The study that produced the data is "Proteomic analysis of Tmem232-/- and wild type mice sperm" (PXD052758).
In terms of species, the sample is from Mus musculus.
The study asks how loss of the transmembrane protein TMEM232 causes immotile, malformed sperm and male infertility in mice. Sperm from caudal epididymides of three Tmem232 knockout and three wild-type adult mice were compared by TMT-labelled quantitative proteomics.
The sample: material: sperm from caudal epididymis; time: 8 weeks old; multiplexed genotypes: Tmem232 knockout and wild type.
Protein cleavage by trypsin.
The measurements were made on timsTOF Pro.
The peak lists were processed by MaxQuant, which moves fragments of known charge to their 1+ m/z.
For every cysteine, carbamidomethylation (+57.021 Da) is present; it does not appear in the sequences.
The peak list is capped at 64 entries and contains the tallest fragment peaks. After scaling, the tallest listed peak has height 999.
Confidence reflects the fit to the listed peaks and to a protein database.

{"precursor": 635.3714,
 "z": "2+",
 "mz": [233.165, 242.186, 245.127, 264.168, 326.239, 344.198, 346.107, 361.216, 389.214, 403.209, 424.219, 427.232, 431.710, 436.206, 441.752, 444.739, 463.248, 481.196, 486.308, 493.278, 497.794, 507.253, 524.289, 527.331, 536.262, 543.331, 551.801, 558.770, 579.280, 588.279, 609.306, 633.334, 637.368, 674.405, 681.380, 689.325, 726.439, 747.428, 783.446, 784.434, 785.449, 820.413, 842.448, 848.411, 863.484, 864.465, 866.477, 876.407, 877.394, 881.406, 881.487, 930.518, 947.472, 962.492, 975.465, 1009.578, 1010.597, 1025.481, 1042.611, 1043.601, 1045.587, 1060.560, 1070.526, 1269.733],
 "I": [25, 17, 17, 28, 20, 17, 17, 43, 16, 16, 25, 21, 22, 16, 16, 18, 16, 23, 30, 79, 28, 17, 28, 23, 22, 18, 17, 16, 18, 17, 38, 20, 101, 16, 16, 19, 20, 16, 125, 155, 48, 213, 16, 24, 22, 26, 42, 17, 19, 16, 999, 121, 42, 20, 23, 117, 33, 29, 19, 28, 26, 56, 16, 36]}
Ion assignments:
- y7, 881.487
- y6, 784.434
- y8, 1009.578
- y5, 637.368
- y3, 361.216
- precursor, 1269.733
- b4, 486.308
- y4, 524.289
- y7-NH3, 864.465
- a2, 233.165
- y7-H2O, 863.484
- internal LK, 242.186
- y4-NH3, 507.253
- y3-NH3, 344.198
- internal PF, 245.127
Proposed peptides: {"FLKPFIYSVR": 0.99}
Chemical formula: C64H96N14O13
Calculated mass: 1268.7281 Da
Mass error: +0.1 ppm
Explained intensity: 51%
Cleavages seen: 6 of 9
Source protein: Collagen alpha-5(VI) chain (Col6a5, A6H584)
Position in protein: 2185-2194
Organism: Mus musculus
Order not shown by the fragments: F1-L2, S8-R10